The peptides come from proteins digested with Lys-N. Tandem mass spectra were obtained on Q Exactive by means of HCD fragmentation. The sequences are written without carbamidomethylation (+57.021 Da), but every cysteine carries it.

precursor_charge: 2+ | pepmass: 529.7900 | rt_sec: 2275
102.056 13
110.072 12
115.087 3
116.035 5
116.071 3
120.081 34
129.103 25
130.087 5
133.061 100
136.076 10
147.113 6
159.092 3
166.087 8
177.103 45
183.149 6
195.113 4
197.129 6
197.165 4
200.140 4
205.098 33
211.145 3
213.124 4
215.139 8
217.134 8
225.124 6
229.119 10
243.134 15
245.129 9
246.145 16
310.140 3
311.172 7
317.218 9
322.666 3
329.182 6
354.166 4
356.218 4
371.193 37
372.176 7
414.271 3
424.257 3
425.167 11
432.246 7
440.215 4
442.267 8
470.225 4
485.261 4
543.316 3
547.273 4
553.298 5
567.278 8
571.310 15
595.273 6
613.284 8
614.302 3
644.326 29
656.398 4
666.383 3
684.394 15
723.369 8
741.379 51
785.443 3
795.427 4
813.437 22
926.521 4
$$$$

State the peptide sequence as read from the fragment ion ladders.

For the precursor at m/z 529.7900 in charge state 2+, the neutral mass is 1057.565 Da.

b ions: N-terminus first, starting mass one proton (1.007):
b2 200.140: +199.133 = a gap that fits A + K (order open)
b3 329.182: +129.042 = E
b4 442.267: +113.085 = L/I
b5 571.310: +129.043 = E
b6 684.394: +113.084 = L/I
b7 813.437: +129.043 = E
b8 926.521: +113.084 = L/I
What remains between the final b ion and the whole peptide (MH+, less water)? 114.04 = N

Putting the steps together: <199.133>ELELELN. This is not a full sequence. Mass does not tell L from I, so L stands for either.

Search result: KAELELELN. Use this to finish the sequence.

The gap of 199.133 is KA, calculated 199.132.
Calculated mass 1057.566 Da; observed 1057.565 Da.

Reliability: almost certain, 99%
Fragment ions:
  102.056 imm. E
  116.035 y1-NH3
  133.061 y1
  200.140 b2
  213.124 b4-NH3(2+)
  229.119 y2-NH3
  246.145 y2
  311.172 b3-H2O
  329.182 b3
  354.166 ELE-H2O internal
  356.218 LEL internal
  372.176 ELE internal
  414.271 a4
  424.257 b4-H2O
  442.267 b4
  485.261 ELEL internal
  543.316 a5
  553.298 b5-H2O
  571.310 b5
  656.398 a6
  666.383 b6-H2O
  684.394 b6
  785.443 a7
  795.427 b7-H2O
  813.437 b7
  926.521 b8